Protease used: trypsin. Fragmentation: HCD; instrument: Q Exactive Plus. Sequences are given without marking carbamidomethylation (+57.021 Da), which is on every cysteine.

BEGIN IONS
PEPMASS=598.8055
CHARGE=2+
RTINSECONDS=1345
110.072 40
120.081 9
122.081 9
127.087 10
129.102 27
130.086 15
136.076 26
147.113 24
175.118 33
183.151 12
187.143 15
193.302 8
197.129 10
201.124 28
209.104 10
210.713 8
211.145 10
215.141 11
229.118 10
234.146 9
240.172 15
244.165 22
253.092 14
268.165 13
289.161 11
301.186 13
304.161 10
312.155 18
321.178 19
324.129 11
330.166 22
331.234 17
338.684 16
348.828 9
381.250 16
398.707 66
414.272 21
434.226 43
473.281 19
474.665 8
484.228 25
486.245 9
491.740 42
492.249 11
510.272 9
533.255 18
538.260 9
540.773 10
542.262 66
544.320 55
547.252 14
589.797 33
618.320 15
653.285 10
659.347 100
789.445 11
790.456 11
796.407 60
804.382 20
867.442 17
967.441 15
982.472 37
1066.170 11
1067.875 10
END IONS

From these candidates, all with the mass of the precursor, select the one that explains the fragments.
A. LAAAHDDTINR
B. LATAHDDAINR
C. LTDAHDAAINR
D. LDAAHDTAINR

Choice C, LTDAHDAAINR. Matched fragment ions of the b and y series: 4 for A, 4 for B, 16 for C and 5 for D.

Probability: 99%
What each peak is: y1 +R at 175.118, y2 +N at 289.161, y4 +AI at 473.281, y5 +A at 544.320, y6 +D at 659.347, y7 +H at 796.407, y7++ at 398.707, y8 +A at 867.442, y8++ at 434.226, y9 +D at 982.472, y9++ at 491.740, y10++ +T at 542.262, b2 +LT at 215.141, b3 +D at 330.166, b5 +AH at 538.260, b6 +D at 653.285, y10-H2O++ at 533.255, b2-H2O at 197.129, b3-H2O at 312.155, a2 at 187.143, parent-H2O++ at 589.797, internal AH at 209.104, internal HD at 253.092, internal DAH at 324.129, imm. H at 110.072